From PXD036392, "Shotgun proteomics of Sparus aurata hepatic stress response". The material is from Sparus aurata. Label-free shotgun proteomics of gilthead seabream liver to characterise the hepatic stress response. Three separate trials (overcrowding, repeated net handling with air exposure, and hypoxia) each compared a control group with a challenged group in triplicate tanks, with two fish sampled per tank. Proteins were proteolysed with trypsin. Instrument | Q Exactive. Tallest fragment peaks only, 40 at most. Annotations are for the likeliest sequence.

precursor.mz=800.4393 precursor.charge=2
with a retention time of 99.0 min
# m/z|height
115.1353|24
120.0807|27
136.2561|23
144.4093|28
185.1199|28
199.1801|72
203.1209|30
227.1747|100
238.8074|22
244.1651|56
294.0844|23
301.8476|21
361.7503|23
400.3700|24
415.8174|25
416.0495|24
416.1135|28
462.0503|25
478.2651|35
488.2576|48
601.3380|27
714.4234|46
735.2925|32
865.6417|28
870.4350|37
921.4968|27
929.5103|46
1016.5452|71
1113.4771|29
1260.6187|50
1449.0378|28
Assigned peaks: 488.2576 [y_4], 601.3380 [y_5 +L], 714.4234 [y_6 +L], 929.5103 [y_8 +SQ], 1016.5452 [y_9 +S], 1260.6187 [y_11 +DE], 227.1747 [b_2 +LL], 199.1801 [a_2]
Sequence: LLIDESSQLLQQGR 99%
Mods: none | Elemental formula: C68H118N20O24 | Monoisotopic mass: 1598.8628 Da | Error: +0.8 ppm | Share of listed intensity explained: 42% | Backbone bonds with an ion: 7 of 13 | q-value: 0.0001 | From protein: UDP-glucose ceramide glucosyltransferase-like 1 (UGGT2, A0A671W0D9) | Protein positions: 785-798 | Taxon: Sparus aurata | Residues the ladder does not order: D4-E5, S7-Q8, Q11-R14